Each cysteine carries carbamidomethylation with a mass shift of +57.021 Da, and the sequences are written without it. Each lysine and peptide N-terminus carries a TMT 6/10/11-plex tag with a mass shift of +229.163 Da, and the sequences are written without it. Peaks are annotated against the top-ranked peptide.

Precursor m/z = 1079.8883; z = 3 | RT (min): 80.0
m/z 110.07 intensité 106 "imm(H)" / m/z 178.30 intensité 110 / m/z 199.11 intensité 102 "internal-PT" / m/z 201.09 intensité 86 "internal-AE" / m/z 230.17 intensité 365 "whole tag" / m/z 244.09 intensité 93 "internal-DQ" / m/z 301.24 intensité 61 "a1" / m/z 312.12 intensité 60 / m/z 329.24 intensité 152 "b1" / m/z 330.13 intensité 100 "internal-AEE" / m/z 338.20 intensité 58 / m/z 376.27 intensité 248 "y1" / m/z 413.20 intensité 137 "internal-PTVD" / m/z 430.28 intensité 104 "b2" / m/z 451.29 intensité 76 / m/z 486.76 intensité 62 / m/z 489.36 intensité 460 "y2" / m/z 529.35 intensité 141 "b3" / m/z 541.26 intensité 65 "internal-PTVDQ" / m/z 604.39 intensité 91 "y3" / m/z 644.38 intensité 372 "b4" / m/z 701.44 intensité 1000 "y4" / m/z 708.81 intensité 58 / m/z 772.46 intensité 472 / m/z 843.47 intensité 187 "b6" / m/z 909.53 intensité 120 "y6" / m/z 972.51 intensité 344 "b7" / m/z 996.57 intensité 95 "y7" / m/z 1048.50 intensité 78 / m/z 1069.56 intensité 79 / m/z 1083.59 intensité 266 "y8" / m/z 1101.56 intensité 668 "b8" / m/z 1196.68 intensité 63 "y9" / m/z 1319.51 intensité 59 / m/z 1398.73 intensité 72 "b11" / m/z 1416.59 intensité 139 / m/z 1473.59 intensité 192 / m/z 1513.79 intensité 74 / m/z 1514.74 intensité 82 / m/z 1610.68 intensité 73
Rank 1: VTVDQAEEPTVDQAEEAISSHAPDLK, 99%
PTMs: only the fixed ones; Molecular formula: C133[13C]8H227N33[15N]2O51; Precursor error: -0.7 ppm; Share of listed intensity explained: 77%; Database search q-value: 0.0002; Protein: A-kinase anchor protein 5 (Akap5, D3YVF0); Protein positions: 611-636

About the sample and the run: Organisms in this study: Homo sapiens and Mus musculus. The digest was prepared with trypsin. The fragmentation method was HCD.